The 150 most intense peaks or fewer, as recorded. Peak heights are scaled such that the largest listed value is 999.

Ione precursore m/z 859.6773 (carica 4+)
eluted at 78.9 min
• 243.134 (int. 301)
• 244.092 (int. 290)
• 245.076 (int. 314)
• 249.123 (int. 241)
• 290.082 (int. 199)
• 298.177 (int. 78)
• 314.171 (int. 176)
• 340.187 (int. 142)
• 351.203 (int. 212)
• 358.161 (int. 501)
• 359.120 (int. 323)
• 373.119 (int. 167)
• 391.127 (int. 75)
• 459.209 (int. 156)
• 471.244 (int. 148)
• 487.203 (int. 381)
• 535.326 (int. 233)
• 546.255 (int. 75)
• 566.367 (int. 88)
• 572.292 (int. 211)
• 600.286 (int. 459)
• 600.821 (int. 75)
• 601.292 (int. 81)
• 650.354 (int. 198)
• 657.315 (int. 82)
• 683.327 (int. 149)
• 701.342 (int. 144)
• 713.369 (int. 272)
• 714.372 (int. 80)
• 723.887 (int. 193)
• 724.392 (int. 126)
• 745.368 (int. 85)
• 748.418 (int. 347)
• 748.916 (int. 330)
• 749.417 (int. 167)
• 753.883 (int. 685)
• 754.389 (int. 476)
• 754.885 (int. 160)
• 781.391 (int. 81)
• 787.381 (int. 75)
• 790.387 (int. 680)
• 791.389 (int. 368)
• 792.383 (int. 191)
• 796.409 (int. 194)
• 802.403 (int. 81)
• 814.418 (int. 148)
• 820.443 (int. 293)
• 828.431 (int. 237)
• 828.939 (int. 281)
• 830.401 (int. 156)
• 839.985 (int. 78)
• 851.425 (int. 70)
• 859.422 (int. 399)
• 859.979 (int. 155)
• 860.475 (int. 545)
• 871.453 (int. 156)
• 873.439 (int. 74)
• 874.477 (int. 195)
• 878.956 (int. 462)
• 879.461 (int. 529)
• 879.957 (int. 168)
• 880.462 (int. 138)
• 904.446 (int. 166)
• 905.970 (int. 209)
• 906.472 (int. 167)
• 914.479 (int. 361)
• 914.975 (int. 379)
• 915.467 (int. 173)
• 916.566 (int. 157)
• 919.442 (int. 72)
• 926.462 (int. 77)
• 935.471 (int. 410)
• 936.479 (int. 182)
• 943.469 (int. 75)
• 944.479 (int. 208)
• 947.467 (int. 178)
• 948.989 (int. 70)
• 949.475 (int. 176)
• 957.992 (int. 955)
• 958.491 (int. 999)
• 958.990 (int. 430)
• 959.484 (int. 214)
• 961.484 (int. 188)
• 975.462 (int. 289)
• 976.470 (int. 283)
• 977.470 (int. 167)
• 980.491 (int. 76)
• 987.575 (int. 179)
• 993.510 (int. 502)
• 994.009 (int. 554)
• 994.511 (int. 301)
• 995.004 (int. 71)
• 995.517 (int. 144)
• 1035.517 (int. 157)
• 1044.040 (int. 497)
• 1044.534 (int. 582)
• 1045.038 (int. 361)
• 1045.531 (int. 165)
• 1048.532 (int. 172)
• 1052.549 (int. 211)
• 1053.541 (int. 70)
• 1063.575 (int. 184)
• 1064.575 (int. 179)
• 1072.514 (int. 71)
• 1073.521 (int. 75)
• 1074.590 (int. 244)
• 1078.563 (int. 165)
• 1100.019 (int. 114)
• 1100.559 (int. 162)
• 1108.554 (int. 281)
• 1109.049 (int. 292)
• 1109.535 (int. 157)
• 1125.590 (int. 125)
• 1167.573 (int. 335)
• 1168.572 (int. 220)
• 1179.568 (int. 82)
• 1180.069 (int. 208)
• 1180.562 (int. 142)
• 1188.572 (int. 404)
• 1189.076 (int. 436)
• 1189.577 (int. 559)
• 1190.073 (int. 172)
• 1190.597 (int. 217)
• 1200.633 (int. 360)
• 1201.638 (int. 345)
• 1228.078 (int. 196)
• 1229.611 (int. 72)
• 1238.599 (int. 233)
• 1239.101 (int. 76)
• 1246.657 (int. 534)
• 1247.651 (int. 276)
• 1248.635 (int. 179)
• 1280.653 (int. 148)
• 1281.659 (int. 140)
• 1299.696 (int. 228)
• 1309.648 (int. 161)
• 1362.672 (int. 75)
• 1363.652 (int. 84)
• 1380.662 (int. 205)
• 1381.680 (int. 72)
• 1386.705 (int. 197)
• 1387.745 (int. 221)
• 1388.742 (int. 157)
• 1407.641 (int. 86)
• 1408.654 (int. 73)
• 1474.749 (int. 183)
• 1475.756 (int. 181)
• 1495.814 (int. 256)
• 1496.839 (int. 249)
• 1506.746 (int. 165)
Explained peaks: 351.20 is y3 +GFK, 535.33 is y5 +LA, 650.35 is y6 +D, 935.47 is y9 +DGI, 1063.58 is y10 +K, 1200.63 is y11 +H, 600.82 is y11++, 1299.70 is y12 +V, 1495.81 is y14 +PV, 748.42 is y14++, 828.43 is y15++ +C[+57.0215], 878.96 is y16++ +T, 914.48 is y17++ +A, 957.99 is y18++ +S, 993.51 is y19++ +A, 1044.04 is y20++ +T, 1108.55 is y21++ +E, 1188.57 is y22++ +C[+57.0215], 243.13 is b2 +IE, 358.16 is b3 +D, 487.20 is b4 +E, 600.29 is b5 +L, 713.37 is b6 +I, 814.42 is b7 +T, 961.48 is b8 +F, 905.97 is y17-NH3++, 948.99 is y18-H2O++, 949.48 is y18-NH3++, 1035.52 is y20-NH3++, 1179.57 is y22-H2O++, 1180.07 is y22-NH3++, 796.41 is b7-H2O, 943.47 is b8-H2O, 459.21 is a4, 572.29 is a5, 245.08 is internal ED, 249.12 is internal TF, 290.08 is internal C[+57.0215]E, 373.12 is internal C[+57.0215]ET-H2O, 391.13 is internal C[+57.0215]ET, 471.24 is internal DELI, 601.29 is b5 iso1, 714.37 is b6 iso1, 748.92 is y14++ iso1, 749.42 is y14++ iso2, 828.94 is y15++ iso1, 879.46 is y16++ iso1, 879.96 is y16++ iso2, 880.46 is y16++ iso3, 906.47 is y17-NH3++ iso1, 914.98 is y17++ iso1, 936.48 is y9 iso1, 958.49 is y18++ iso1, 958.99 is y18++ iso2, 959.48 is y18++ iso3, 994.01 is y19++ iso1, 994.51 is y19++ iso2, 1044.53 is y20++ iso1, 1045.04 is y20++ iso2, 1045.53 is y20++ iso3, 1064.58 is y10 iso1, 1109.05 is y21++ iso1, 1180.56 is y22-NH3++ iso1, 1189.08 is y22++ iso1, 1189.58 is y22++ iso2, 1190.07 is y22++ iso3, 1201.64 is y11 iso1
Ranking:
1. IEDELITFVC[+57.0215]ETASATC[+57.0215]PVVHKDGIDLAGFK, probability 0.99
Modifications: carbamidomethylation on C10 and carbamidomethylation on C17 | Calculated monoisotopic mass: 3434.6738 Da | Error: +1.8 ppm | Bonds covered: 23 of 30 | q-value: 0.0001 | Source protein: Collagen alpha-1(XIV) chain (COL14A1, Q05707) | Location: 1201-1231 | Observed mass: 3434.680 Da | Residues the ladder does not order: I1-E2, P18-V19, D23-I25, L27-A28, G29-K31

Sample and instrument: organism=Homo sapiens. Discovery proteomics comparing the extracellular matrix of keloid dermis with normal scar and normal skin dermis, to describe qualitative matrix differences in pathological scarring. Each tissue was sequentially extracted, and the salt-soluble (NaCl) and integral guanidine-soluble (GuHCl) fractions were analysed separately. The sample: material: dermis (de-epithelialized skin); extract: 0.5 M sodium chloride (loosely bound ECM fraction). Peptides were produced with trypsin as the protease. The spectra were recorded on Q Exactive.